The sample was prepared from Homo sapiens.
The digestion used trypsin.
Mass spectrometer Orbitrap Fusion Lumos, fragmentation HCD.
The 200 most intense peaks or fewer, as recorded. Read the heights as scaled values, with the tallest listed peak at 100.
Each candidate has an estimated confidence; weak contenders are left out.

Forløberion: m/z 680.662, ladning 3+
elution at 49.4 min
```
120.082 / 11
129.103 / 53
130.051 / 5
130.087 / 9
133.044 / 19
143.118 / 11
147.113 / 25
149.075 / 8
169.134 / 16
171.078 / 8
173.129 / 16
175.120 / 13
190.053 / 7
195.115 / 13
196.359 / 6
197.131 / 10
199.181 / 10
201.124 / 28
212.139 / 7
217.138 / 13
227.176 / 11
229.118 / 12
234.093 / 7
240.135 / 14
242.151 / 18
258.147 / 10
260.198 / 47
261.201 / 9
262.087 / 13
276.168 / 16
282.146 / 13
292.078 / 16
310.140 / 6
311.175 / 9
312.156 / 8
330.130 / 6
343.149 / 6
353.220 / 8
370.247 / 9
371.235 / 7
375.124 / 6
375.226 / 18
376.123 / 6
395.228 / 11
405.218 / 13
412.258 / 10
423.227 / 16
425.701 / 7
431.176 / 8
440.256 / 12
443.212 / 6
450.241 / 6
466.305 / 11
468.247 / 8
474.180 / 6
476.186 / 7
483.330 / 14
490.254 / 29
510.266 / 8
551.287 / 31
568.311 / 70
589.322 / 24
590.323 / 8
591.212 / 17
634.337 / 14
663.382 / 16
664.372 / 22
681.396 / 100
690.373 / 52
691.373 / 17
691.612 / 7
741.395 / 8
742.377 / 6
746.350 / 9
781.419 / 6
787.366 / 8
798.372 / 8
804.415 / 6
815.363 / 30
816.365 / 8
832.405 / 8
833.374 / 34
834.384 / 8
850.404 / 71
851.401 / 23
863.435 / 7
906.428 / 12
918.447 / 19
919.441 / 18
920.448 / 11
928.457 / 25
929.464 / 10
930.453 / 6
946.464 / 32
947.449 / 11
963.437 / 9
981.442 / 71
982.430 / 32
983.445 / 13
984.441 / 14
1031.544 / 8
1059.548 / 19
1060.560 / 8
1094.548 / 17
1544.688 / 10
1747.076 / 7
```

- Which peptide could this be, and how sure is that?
  EKIDMESLLMC[Carbamidomethyl]TVDDLK, 0.99

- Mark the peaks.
  147.113 y(1), 260.198 y(2), 375.226 y(3), 490.254 y(4), 589.322 y(5), 690.373 y(6), 850.404 y(7), 425.701 y(7)^2, 981.442 y(8), 258.147 b(2), 371.235 b(3), 746.350 b(6), 833.374 b(7), 946.464 b(8), 1059.548 b(9), 947.449 b(16)^2, 129.103 y(1)-H2O, 130.087 y(1)-NH3, 832.405 y(7)-H2O, 963.437 y(8)-H2O, 240.135 b(2)-H2O, 353.220 b(3)-H2O, 468.247 b(4)-H2O, 815.363 b(7)-H2O, 928.457 b(8)-H2O, 1031.544 a(9), 330.130 internal VDD, 476.186 internal C[Carbamidomethyl]TVD, 133.044 Imm-C(cam), 261.201 y(2) iso1, 590.323 y(5) iso1, 691.373 y(6) iso1, 816.365 b(7)-H2O iso1, 834.384 b(7) iso1, 851.401 y(7) iso1, 929.464 b(8)-H2O iso1, 1060.560 b(9) iso1

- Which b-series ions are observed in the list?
  b2, b3, b6, b7, b8, b9 and b16.

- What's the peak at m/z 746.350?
  Peak m/z 746.350 -> b(6): the first 6 residues (EKIDME), charge 1+.

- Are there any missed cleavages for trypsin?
  The sequence shows 1: after K2.

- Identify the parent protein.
  SEC23-interacting protein (SEC23IP, Q9Y6Y8), residues 668 to 684.